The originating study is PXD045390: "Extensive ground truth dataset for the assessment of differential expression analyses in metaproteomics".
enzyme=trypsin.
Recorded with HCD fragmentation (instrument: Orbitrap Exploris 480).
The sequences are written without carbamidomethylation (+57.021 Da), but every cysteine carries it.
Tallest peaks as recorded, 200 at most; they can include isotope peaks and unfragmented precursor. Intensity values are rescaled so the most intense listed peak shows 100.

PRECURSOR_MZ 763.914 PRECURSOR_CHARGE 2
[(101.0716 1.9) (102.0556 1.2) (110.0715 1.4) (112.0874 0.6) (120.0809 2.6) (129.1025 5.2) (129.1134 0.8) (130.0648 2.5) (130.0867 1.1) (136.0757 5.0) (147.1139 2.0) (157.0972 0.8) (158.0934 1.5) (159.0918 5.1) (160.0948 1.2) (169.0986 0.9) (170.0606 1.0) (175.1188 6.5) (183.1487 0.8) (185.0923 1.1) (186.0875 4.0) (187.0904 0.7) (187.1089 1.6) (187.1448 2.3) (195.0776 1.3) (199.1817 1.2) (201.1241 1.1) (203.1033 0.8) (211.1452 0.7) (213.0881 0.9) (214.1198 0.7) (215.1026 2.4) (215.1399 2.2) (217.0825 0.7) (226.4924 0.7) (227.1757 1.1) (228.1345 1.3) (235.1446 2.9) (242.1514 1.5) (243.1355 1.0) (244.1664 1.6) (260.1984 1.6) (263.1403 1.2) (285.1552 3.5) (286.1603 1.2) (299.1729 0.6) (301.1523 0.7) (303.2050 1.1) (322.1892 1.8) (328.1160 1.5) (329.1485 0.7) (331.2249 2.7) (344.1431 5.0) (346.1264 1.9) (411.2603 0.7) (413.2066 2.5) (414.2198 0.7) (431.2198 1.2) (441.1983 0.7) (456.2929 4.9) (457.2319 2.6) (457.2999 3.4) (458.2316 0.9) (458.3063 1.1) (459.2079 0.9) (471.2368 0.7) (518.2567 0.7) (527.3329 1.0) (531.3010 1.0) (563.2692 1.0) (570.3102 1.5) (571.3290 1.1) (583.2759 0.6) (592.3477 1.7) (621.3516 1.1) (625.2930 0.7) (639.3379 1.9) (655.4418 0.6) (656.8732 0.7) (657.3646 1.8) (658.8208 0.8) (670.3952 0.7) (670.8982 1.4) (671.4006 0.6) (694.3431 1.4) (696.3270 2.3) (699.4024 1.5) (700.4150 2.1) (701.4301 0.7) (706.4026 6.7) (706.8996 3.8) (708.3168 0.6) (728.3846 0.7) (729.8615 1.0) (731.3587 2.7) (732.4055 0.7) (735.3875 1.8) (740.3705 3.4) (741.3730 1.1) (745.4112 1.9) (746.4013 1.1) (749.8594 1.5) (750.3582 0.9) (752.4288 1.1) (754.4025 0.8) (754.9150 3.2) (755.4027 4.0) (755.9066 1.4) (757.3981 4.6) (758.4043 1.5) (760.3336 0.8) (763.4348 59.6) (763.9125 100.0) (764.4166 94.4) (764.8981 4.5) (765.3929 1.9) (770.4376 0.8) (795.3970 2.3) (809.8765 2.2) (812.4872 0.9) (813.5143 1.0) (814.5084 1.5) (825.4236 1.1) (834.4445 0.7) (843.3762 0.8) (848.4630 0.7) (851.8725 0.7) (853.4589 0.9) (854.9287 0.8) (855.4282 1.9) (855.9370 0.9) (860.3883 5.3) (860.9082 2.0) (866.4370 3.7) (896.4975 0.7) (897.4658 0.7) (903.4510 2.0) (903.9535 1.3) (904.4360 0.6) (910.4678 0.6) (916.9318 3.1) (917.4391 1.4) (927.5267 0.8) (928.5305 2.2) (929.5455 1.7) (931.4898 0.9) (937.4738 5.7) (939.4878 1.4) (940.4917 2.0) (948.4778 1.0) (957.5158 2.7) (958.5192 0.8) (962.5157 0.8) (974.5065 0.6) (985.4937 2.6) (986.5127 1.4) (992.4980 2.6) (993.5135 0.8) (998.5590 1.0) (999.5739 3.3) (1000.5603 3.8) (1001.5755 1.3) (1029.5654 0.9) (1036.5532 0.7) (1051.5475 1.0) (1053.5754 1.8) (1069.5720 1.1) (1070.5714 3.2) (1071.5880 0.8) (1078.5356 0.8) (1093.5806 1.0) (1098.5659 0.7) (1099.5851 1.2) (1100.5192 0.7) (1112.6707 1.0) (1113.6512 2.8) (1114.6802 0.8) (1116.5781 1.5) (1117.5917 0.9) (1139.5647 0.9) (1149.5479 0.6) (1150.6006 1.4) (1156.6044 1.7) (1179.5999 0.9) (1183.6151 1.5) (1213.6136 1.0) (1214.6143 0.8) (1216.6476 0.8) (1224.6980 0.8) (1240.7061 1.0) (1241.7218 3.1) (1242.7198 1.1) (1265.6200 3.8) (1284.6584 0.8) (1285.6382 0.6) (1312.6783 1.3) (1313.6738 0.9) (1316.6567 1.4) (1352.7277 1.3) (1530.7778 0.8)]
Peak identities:
175.1188,y1
331.2249,y2
531.3010,y4
757.3981,y6
957.5158,y8
592.3477,y10++
656.8732,y11++
706.4026,y12++
215.1026,b2
344.1431,b3
457.2319,b4
570.3102,b5
770.4376,b7
1352.7277,b12
158.0934,y1-NH3
740.3705,y6-NH3
853.4589,y7-NH3
939.4878,y8-H2O
940.4917,y8-NH3
1053.5754,y9-NH3
639.3379,b6-H2O
752.4288,b7-H2O
187.1089,a2
754.9150,p-H2O++
755.4027,p-NH3++
763.9125,p++
411.2603,int. LSIP
102.0556,imm. E
112.0874,imm. R-NH3
129.1134,imm. R
458.2316,b4 13C
706.8996,y12++ 13C
741.3730,y6-NH3 13C
755.9066,p-NH3++ 13C
758.4043,y6 13C
764.4166,p++ 13C
958.5192,y8 13C
Top candidate: DVELLSIPEAERR [65%]; else DVELLSLPEAERR [30%]
The sequence fits with Ile and with Leu.
Looks chimeric with: ETDIITCAACGHNLGTMASIR, charge 3, m/z 764.35; its peaks: b3 346.1264, b4 459.2079, y7 735.3875, y9 962.5157